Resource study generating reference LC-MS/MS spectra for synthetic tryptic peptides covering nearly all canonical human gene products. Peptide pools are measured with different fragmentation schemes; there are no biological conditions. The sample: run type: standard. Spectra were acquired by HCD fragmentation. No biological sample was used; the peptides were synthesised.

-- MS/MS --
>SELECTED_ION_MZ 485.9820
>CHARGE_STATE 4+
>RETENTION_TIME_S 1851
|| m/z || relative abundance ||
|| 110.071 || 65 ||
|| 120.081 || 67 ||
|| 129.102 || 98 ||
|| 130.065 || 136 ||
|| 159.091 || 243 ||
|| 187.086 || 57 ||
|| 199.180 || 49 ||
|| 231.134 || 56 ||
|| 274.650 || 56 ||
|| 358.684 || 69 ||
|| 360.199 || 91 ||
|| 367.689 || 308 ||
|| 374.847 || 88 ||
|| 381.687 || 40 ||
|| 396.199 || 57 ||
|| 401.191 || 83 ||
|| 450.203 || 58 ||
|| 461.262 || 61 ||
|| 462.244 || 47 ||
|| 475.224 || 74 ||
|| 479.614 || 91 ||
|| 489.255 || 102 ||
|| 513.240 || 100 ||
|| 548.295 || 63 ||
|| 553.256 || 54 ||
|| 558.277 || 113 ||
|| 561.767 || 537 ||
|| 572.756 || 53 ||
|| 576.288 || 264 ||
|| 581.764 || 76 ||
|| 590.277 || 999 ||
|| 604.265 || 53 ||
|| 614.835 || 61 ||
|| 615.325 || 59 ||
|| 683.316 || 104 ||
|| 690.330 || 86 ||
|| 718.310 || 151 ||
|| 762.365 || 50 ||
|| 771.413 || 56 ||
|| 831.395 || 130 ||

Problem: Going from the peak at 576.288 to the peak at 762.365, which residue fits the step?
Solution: The gap amounts to 186.077; the matching residue is tryptophan (W) at residue mass 186.079.

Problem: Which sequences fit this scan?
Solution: {"AGRGFSWGPGHLNEDNAR": 0.99}

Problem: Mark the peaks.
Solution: 360.199 is y3+, 475.224 is y4+, 604.265 is y5+, 718.310 is y6+, 831.395 is y7+, 513.240 is y9++, 561.767 is y10++, 374.847 is y10+++, 590.277 is y11++, 683.316 is y12++, 489.255 is b5+, 576.288 is b6+, 762.365 is b7+, 381.687 is b7++, 553.256 is y10-NH3++, 581.764 is y11-NH3++, 558.277 is b6-H2O+, 401.191 is b8-H2O++, 461.262 is a5+, 548.295 is a6+, 110.071 is immonium H, 120.081 is immonium F, 159.091 is immonium W

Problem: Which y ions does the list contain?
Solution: y3, y4, y5, y6, y7, y9, y10, y11 and y12.

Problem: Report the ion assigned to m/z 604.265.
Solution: m/z 604.265, ion y5+, the last 5 residues (EDNAR), charge 1+.

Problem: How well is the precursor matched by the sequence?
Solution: The theoretical m/z is 485.9832, which gives an error of -2.5 ppm.

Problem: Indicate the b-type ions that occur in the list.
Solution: b5, b6 and b7.